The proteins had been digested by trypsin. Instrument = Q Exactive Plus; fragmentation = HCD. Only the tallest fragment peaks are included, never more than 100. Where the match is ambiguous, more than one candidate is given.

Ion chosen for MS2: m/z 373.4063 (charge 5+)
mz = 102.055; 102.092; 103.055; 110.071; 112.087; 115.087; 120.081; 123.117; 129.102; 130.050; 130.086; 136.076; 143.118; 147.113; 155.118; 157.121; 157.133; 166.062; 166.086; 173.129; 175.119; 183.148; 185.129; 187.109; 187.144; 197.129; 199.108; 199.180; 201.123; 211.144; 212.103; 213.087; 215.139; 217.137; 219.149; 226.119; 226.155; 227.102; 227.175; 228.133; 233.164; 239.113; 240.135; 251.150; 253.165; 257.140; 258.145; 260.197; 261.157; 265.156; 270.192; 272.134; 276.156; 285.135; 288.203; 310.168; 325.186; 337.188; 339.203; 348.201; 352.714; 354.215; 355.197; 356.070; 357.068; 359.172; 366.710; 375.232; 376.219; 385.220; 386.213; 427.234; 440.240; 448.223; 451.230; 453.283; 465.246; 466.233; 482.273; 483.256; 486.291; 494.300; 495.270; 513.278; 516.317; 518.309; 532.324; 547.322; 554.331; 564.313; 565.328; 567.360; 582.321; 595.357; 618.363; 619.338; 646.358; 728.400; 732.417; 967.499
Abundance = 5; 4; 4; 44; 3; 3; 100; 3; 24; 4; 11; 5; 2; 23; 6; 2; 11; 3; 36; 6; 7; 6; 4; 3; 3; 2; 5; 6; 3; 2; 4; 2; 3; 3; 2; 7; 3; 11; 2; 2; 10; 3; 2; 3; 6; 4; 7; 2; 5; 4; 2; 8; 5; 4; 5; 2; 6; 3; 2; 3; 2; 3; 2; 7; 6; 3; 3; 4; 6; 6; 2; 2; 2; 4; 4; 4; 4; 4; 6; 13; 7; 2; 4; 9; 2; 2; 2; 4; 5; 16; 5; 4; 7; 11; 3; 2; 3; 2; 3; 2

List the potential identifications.
IRDPIHFPNFIHTQK
Confidence in the match: confident

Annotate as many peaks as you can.
110.071  imm. H
112.087  imm. R-NH3
120.081  imm. F
129.102  y1-H2O
130.086  y1-NH3
147.113  y1
253.165  b2-NH3
257.140  y4 2+
258.145  y2-NH3
270.192  b2
348.201  internal PIH
359.172  internal FPN
366.710  b6 2+
376.219  y3
385.220  b3
465.246  b4-NH3
482.273  b4
495.270  y4-H2O
513.278  y4
567.360  a5
595.357  b5
732.417  b6
967.499  y8-NH3

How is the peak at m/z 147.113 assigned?
m/z: 147.113 | Ion: y1 | Description: the last residue (K), charge 1+

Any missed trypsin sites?
1 skipped, after R2.